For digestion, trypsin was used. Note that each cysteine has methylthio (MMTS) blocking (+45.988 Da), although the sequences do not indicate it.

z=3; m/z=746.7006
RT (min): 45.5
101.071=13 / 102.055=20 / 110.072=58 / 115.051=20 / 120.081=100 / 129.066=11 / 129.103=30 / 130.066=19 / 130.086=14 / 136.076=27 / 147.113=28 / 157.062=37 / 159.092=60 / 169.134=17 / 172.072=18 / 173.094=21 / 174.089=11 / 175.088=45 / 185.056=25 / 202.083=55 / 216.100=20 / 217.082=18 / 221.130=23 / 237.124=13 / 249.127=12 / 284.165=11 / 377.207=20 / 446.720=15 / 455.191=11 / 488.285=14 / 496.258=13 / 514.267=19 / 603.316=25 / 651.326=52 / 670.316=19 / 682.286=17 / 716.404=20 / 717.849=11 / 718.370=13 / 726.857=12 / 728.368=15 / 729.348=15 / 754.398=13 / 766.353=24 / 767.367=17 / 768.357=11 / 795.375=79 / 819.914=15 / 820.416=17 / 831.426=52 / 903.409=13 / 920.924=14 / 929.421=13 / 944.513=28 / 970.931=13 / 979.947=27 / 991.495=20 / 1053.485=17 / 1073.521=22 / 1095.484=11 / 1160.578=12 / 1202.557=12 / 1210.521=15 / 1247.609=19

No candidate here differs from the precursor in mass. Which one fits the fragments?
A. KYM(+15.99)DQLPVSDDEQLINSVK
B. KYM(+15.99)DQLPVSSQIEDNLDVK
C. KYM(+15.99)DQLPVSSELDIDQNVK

Candidate C. Matching the b and y ions to the spectrum gives 8 for A, 8 for B and 13 for C.

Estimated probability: 99%
Peak annotations: 101.071 = imm(Q); 102.055 = imm(E); 129.103 = y1-H2O; 130.086 = y1-NH3; 136.076 = imm(Y); 147.113 = y1; 446.720 = b7 2+; 488.285 = y4; 496.258 = b8 2+; 603.316 = y5; 682.286 = b5; 716.404 = y6; 795.375 = b6; 831.426 = y7; 944.513 = y8; 991.495 = b8; 1160.578 = y10; 1247.609 = y11